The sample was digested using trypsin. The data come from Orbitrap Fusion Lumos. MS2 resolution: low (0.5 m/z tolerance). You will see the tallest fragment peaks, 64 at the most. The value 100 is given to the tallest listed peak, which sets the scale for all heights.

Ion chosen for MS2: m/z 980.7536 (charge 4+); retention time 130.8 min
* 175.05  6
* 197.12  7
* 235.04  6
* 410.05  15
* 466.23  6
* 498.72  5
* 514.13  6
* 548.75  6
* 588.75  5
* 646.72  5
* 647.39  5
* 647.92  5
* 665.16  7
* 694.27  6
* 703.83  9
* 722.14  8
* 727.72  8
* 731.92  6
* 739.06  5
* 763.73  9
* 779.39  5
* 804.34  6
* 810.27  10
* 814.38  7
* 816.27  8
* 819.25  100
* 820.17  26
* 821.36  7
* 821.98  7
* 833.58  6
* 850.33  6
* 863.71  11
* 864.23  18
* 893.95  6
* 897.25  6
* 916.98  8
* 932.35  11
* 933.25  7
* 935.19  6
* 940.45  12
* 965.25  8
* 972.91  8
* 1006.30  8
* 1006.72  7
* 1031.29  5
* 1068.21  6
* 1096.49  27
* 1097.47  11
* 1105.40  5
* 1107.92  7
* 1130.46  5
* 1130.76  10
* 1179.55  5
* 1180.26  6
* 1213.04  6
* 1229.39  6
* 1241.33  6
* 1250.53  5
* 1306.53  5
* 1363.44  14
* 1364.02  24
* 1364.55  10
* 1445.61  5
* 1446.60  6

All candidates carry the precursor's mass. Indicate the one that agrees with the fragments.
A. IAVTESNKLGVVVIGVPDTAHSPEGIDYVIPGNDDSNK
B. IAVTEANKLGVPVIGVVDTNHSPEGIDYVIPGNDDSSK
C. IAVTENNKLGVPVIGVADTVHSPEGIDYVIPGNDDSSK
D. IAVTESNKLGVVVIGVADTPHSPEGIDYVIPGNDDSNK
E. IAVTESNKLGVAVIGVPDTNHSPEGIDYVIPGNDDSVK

B, namely IAVTEANKLGVPVIGVVDTNHSPEGIDYVIPGNDDSSK. b and y ions matched in the spectrum: 5 for A, 29 for B, 20 for C, 5 for D and 6 for E.

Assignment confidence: 99%
Interpreted peaks: 410.05 (y8++) | 514.13 (b5) | 548.75 (b11++) | 665.16 (y6) | 703.83 (b14++) | 722.14 (y7) | 731.92 (b15++) | 810.27 (b8-NH3) | 819.25 (y8) | 820.17 (y8 isotope) | 932.35 (y9) | 933.25 (y9 isotope) | 940.45 (b9) | 1031.29 (y10) | 1096.49 (b11) | 1097.47 (b11 isotope) | 1364.02 (y26++ or b27++)